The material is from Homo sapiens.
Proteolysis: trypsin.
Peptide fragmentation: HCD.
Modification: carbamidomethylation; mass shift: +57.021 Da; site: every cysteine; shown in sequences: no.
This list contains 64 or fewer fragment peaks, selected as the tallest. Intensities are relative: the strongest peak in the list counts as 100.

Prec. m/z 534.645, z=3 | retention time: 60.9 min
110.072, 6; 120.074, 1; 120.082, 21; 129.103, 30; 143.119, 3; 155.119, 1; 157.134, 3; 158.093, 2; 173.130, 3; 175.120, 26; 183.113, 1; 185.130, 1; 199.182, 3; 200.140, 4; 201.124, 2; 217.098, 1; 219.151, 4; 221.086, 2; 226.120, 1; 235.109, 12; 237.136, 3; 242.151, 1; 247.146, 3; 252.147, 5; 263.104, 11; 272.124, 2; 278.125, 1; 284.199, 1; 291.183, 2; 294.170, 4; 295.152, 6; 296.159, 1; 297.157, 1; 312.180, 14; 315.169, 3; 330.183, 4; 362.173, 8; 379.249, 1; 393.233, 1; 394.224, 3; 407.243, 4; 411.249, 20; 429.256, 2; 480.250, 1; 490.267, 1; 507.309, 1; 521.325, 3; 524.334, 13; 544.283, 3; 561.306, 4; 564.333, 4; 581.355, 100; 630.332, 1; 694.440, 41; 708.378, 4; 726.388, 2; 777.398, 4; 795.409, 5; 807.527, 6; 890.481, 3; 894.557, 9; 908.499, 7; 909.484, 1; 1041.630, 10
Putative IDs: {"AKDFVFSLLGLVHR": "98%"}
PTMs: none
Share of listed intensity explained: 84%
Residues the ladder does not order: A1-K2, F4-V5
Peaks accounted for:
* 110.072 = immonium H
* 120.082 = immonium F
* 158.093 = y1-NH3
* 173.130 = SL-CO internal
* 175.120 = y1
* 183.113 = b2-NH3
* 200.140 = b2
* 201.124 = SL internal
* 217.098 = FS-H2O internal
* 219.151 = FV-CO internal
* 235.109 = FS internal
* 237.136 = VH internal
* 247.146 = FV internal
* 263.104 = DF internal
* 284.199 = LLG internal
* 291.183 = y5++
* 294.170 = y2-H2O
* 295.152 = y2-NH3
* 297.157 = b3-H2O
* 312.180 = y2
* 315.169 = b3
* 362.173 = DFV internal
* 394.224 = y3-NH3
* 407.243 = GLVH internal
* 411.249 = y3
* 490.267 = KDFV internal
* 507.309 = y4-NH3
* 524.334 = y4
* 544.283 = b5-NH3
* 561.306 = b5
* 564.333 = y5-NH3
* 581.355 = y5
* 694.440 = y6
* 708.378 = b6
* 777.398 = b7-H2O
* 795.409 = b7
* 807.527 = y7
* 890.481 = b8-H2O
* 894.557 = y8
* 908.499 = b8
* 1041.630 = y9